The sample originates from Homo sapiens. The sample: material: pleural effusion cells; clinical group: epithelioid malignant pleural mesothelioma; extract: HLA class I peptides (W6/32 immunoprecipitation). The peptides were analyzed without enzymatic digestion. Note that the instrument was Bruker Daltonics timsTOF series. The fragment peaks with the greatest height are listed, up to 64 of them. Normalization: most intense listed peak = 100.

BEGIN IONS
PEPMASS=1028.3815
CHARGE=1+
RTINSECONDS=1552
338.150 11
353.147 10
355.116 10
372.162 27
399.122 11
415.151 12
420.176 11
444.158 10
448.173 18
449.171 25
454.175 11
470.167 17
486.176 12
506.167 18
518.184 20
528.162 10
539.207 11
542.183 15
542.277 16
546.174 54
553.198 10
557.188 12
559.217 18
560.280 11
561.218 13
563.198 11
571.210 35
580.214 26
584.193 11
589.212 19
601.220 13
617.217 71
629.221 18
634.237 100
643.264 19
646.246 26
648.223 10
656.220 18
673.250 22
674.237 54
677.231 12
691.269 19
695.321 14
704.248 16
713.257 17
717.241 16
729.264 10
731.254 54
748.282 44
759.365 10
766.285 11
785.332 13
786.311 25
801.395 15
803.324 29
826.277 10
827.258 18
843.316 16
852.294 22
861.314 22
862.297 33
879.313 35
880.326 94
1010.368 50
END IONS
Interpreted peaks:
448.173 internal FDNA
449.171 b(4)
546.174 b(5)-NH3
563.198 b(5)
580.214 y(6)
617.217 b(6)-NH3
634.237 b(6)
673.250 b(7)-H2O
674.237 b(7)-NH3
677.231 y(7)-H2O
691.269 b(7)
731.254 b(8)-NH3
748.282 b(8)
861.314 b(9)-H2O
862.297 b(9)-NH3
879.313 b(9)
1010.368 precursor-H2O
Plausible peptides:
#1 GEFDNAGGMM | secure
Molecular formula: C41H61N11O16S2
Calculated mass: 1027.3739 Da
Share of listed intensity explained: 45%
Bond coverage: 6 of 9
Protein: Serine/threonine-protein phosphatase PP1-beta catalytic subunit (PPP1CB, P62140)
Order not shown by the fragments: G1-D4